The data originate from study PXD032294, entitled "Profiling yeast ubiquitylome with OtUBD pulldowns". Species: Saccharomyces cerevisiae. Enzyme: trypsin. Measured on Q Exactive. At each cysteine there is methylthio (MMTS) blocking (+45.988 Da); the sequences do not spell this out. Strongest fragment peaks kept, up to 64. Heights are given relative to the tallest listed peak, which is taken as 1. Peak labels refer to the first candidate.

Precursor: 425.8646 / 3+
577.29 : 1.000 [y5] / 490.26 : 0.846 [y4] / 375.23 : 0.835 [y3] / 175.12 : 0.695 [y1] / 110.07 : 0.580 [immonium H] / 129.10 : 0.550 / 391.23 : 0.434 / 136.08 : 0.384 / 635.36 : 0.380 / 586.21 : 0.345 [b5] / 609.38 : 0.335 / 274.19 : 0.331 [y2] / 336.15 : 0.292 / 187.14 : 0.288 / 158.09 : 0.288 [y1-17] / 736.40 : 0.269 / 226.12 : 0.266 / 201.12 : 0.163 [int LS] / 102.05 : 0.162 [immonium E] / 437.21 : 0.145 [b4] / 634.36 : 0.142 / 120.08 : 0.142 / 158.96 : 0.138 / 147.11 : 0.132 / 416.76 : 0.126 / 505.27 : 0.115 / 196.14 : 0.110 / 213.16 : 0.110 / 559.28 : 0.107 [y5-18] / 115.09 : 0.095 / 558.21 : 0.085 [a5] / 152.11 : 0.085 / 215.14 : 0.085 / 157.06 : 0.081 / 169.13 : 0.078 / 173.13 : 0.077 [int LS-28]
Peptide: LGHECLSDTVR
Confidence in the match: 0.99
Molecular formula: C51H86N16O18S2
Precursor error: -2.2 ppm
Matched intensity: 55%
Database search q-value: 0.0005
Protein match: Nucleoporin NUP120 (NUP120, P35729)
Position in protein: 891-901
Order taken from the database: L1-E4